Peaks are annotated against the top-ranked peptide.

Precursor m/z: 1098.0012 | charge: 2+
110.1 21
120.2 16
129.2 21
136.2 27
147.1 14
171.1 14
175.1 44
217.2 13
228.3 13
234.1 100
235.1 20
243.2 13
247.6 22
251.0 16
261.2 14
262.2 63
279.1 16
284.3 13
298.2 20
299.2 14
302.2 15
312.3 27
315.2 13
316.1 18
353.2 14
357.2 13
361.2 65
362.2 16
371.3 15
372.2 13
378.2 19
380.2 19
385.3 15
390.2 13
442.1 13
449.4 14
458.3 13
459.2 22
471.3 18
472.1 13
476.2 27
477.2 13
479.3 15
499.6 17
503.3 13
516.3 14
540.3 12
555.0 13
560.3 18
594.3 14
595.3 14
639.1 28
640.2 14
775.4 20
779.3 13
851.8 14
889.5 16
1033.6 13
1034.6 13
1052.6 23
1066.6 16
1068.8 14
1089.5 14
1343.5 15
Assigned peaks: immonium H at 110.1, immonium F at 120.2, immonium Y at 136.2, y1 at 175.1, a2 at 234.1, b2 at 262.2, y2 at 312.3, b3 at 361.2, b3 13C at 362.2, b4-18 at 458.3, y3 or b4-17 at 459.2, b4 at 476.2, y4 at 560.3, y6 at 775.4, y7 at 889.5, y8 at 1052.6, y11 at 1343.5
Peptide call: NFVDYVNSGFYNNTTFHR - secure
PTMs: none | Precursor mass error: +0.5 ppm | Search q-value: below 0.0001 | Observed mass: 2193.988 Da | Residues whose order the peaks leave open: N1-F2, Y5-N7, S8-F10, N13-T14, T15-F16

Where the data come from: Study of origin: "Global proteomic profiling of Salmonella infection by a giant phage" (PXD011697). Sample origin: Salmonella phage SPN3US. Experimental condition: material: cells; medium: M9CA medium with glucose. Digest: trypsin. MS/MS acquired on Orbitrap Fusion Lumos. Expect fragment mass errors of up to 0.5 m/z.